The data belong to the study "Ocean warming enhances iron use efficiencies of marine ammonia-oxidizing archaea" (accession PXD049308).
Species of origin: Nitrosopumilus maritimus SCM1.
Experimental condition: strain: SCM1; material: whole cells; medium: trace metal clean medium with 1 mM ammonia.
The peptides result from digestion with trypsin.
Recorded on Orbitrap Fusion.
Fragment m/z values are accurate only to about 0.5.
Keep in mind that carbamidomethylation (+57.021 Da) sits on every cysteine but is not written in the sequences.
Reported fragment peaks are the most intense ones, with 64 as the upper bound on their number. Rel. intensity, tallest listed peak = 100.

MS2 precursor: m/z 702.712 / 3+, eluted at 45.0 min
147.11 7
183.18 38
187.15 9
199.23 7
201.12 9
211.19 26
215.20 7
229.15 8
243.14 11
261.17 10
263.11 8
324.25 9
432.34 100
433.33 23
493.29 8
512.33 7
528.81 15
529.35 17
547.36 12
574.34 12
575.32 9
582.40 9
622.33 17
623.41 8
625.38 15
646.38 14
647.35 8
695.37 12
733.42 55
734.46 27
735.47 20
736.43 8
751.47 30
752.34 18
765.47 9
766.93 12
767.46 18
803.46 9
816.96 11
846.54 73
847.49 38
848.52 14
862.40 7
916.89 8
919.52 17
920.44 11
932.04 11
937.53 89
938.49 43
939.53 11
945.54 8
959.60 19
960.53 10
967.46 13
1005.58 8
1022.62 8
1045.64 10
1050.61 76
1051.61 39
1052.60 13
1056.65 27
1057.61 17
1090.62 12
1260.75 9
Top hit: ELIHEISDIPILSVDPGMK
Est. probability: 0.99
Formula: C94H156N22O30S
Calculated mass: 2105.1078 Da
Matched intensity: 63%
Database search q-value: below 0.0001
Source protein: UPF0284 protein Nmar_0322 (Nmar_0322, A9A434)
Residues: 283-301
Taxon: Nitrosopumilus maritimus
Order not fixed by the main ion series: E1-L2, I3-H4, E5-D8, P16-M18
Fragment assignments: {"147.11": "y1", "215.20": "a2", "243.14": "b2", "261.17": "y2-NH3", "432.34": "y4", "433.33": "y4 isotope", "493.29": "b4", "528.81": "y10++", "547.36": "y5", "574.34": "b10++", "622.33": "b5 or y17+++", "646.38": "y6", "733.42": "y7", "734.46": "y7 isotope", "846.54": "y8", "847.49": "y8 isotope", "919.52": "b8-H2O", "920.44": "b8-H2O isotope", "937.53": "b8", "938.49": "b8 isotope", "959.60": "y9", "960.53": "y9 isotope", "1050.61": "b9", "1051.61": "b9 isotope", "1056.65": "y10", "1057.61": "y10 isotope", "1260.75": "b11"}